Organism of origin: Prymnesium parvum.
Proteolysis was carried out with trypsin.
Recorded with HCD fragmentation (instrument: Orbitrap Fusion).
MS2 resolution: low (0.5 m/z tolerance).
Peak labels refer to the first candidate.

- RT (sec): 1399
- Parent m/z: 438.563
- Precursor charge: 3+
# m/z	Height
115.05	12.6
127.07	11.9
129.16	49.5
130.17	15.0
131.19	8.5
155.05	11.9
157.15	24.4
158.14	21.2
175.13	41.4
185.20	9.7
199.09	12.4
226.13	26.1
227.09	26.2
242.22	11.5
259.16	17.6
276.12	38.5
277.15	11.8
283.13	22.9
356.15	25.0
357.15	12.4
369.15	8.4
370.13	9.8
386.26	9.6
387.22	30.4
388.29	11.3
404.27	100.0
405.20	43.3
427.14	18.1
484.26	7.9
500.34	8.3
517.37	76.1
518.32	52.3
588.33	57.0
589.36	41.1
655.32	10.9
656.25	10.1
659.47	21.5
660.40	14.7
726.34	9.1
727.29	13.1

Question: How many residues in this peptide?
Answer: 12 residues long.

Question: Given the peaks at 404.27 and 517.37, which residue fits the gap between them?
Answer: Peak-to-peak difference 113.10; matches leucine or isoleucine (L/I), residue mass 113.08.

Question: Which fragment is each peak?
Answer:
155.05	b2-NH3
157.15	y1-H2O
175.13	y1
199.09	b4^2+
259.16	y2-NH3 or y4^2+
276.12	y2
283.13	b3-NH3
387.22	y3-NH3
388.29	y3-NH3 M+1
404.27	y3
500.34	y4-NH3
517.37	y4
588.33	y5
655.32	b6
659.47	y6
726.34	b7

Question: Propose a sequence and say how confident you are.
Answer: GNKPEEAALQTR, probability 99%

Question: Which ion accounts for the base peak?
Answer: The signal at m/z 404.27 corresponds to y3, namely the last 3 residues (QTR), charge 1+.

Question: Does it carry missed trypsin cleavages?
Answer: There are none.

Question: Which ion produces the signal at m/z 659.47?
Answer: m/z 659.47: y6, the last 6 residues (AALQTR), charge 1+.

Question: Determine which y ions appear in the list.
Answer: y1, y2, y3, y4, y5 and y6.